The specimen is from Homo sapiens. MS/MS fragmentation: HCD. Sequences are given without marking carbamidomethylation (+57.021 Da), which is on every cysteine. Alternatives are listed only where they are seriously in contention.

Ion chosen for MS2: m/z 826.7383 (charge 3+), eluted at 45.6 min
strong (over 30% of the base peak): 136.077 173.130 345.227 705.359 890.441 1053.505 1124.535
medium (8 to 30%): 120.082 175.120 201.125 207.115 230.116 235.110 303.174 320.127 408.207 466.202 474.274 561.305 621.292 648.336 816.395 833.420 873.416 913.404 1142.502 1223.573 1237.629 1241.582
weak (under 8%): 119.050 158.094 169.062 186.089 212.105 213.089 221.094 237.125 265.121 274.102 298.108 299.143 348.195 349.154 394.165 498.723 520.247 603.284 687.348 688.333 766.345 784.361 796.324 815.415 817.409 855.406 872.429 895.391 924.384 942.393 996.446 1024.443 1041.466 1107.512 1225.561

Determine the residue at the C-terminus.
Arginine (R)

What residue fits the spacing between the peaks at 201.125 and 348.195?
The residue mass of phenylalanine (F) is 147.068, which matches the gap of 147.070.

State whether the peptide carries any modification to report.
No, there is none to report.

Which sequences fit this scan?
#1 SLFGDTYETQVIAYGQGSSEGLR	high, 99%

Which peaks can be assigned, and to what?
120.082 [immonium F], 136.077 [immonium Y], 158.094 [y1-NH3], 173.130 [a2], 175.120 [y1], 186.089 [int(GQ)], 201.125 [b2], 207.115 [int(AY-CO)], 212.105 [int(TQ-H2O)], 221.094 [int(YG)], 230.116 [int(TQ)], 235.110 [int(AY)], 237.125 [int(TY-CO)], 265.121 [int(TY)], 320.127 [int(FGD)], 345.227 [y3], 348.195 [b3], 349.154 [int(YGQ)], 394.165 [int(TYE)], 408.207 [y8-H2O^2+], 474.274 [y4], 520.247 [b5], 561.305 [y5], 603.284 [b6-H2O], 621.292 [b6], 648.336 [y6], 687.348 [y7-H2O], 688.333 [y7-NH3], 705.359 [y7], 766.345 [b7-H2O], 784.361 [b7], 815.415 [y8-H2O], 816.395 [y8-NH3], 833.420 [y8], 872.429 [y9-H2O], 873.416 [y9-NH3], 890.441 [y9], 895.391 [b8-H2O], 913.404 [b8], 996.446 [b9-H2O], 1053.505 [y10], 1107.512 [y11-NH3], 1124.535 [y11], 1142.502 [b10], 1223.573 [b11-H2O], 1237.629 [y12], 1241.582 [b11]